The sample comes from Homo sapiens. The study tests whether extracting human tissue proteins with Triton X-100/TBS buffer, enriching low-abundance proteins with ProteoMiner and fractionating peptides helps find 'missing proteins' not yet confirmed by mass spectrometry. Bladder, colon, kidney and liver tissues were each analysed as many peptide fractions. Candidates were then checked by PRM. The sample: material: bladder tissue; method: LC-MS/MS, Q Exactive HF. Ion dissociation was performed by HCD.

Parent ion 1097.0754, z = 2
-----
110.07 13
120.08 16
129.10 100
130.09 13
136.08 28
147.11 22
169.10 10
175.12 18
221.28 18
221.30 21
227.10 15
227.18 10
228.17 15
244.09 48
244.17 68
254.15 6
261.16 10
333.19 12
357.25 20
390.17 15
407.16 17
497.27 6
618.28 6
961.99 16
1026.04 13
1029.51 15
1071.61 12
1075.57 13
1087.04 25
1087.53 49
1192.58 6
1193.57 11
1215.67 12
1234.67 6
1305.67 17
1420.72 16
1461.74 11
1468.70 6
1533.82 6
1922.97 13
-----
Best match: (carb)-VKPEYLDAYNSLTEAVLPK 0.99
Modified residues: carbamylation on the N-terminus | Molecular formula: C100H157N23O32 | Monoisotopic mass: 2192.1365 Da | Precursor error: -0.1 ppm | Intensity explained: 48% | Protein match: Protein NipSnap homolog 1 (NIPSNAP1, Q9BPW8) | Position in protein: 79-97 | Neutral mass: 2192.136 Da
Fragment matches: 129.10 = y1-H2O; 130.09 = y1-NH3; 136.08 = immonium Y; 147.11 = y1; 244.17 = y2; 254.15 = b2-NH3; 357.25 = y3; 390.17 = int PEY; 497.27 = b4; 618.28 = int PEYLD; 961.99 = y17++; 1026.04 = y18++; 1071.61 = y10; 1234.67 = y11; 1420.72 = y13; 1533.82 = y14; 1922.97 = y17